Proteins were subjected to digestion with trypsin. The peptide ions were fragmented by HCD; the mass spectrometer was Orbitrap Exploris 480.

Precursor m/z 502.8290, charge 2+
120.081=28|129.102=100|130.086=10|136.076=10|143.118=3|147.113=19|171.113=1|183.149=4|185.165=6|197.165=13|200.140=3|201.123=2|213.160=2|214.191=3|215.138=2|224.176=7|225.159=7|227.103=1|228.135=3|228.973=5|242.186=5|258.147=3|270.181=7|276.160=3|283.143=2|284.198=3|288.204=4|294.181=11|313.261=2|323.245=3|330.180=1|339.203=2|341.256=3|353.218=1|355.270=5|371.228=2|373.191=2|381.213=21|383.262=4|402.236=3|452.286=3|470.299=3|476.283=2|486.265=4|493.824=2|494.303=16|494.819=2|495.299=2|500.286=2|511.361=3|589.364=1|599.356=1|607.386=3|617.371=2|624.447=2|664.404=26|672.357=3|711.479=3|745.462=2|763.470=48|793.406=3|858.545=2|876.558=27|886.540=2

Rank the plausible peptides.
KLVGILSFK
Estimated confidence: confident, 99%

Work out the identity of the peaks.
y1 at 147.11 | y2 at 294.18 | y3 at 381.21 | y4 at 494.30 | y5 at 607.39 | y6 at 664.40 | y7 at 763.47 | y8 at 876.56 | b2 at 242.19 | b3 at 341.26 | b5 at 511.36 | b6 at 624.45 | b7 at 711.48 | b8 at 858.55 | y1-18 at 129.10 | y1-17 at 130.09 | y4-18 at 476.28 | y5-18 at 589.36 | y7-18 at 745.46 | b2-18 at 224.18 | b2-17 at 225.16 | b3-18 at 323.25 | a2 at 214.19 | a3 at 313.26 | prec-18^2 at 493.82 | internal-GI-28 at 143.12 | internal-GI at 171.11 | internal-LV-28 at 185.17 | internal-LS at 201.12 | internal-LV at 213.16 | internal-LVG at 270.18 | internal-GIL at 284.20 | internal-GILS at 371.23 | F immonium at 120.08

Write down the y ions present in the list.
y1, y2, y3, y4, y5, y6, y7 and y8.

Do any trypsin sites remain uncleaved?
1 (after K1).

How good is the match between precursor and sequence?
Theoretical m/z 502.8288; mass error +0.4 ppm.

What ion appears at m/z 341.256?
At m/z 341.256: b3, corresponding to the first 3 residues (KLV), charge 1+.